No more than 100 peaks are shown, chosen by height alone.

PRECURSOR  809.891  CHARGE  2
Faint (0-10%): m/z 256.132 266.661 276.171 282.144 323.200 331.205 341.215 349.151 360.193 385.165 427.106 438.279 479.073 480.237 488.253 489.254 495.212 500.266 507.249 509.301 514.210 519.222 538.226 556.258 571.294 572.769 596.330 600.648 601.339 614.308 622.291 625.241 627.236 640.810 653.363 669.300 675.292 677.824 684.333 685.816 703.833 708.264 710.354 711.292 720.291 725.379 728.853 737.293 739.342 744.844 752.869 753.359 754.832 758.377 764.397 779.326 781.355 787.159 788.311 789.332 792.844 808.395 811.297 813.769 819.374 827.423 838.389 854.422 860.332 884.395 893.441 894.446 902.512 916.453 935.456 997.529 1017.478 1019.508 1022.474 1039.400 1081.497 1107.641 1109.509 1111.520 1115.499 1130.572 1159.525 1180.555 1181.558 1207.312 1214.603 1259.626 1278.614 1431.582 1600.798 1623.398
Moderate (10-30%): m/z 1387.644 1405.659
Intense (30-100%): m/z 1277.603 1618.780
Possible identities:
#1 SFSSFKPQTYDVGR (confidence 60%)
#2 anything else (confidence 40%)
Ion assignments: 331.205 y3, 710.354 y6, 838.389 y7, 935.456 y8, 684.333 b6, 1387.644 b12, 640.810 y11-NH3 2+, 538.226 b5-H2O, 685.816 b12-NH3 2+, 1618.780 precursor

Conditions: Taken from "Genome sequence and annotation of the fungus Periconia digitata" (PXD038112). The analysed material came from Periconia digitata. Enzyme: trypsin. MS used: timsTOF Pro.